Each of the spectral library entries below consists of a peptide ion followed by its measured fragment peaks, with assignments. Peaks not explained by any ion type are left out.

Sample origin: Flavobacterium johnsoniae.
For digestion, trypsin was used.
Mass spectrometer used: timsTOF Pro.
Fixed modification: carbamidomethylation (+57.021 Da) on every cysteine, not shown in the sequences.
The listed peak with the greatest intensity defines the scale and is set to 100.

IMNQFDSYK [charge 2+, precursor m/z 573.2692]
390.175: 18 <int. NQF>
487.227: 18 <b4>
512.233: 40 <y4>
659.306: 100 <y5>
770.335: 28 <y6-NH3>
884.383: 14 <y7-NH3>
901.400: 76 <y7>
1032.450: 85 <y8>
Estimated confidence: 98%

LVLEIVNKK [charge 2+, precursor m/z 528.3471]
213.159: 21 <b2>
243.134: 25 <int. LE>
356.219: 12 <int. LEI>
422.266: 12 <y7++>
427.292: 8 <a4>
455.286: 37 <b4>
471.803: 33 <y8++>
488.319: 22 <y4>
601.401: 21 <y5>
712.437: 6 <y6-H2O>
713.414: 15 <y6-NH3>
730.449: 91 <y6>
826.503: 15 <y7-NH3>
843.526: 100 <y7>
942.611: 4 <y8>
Estimated confidence: 99%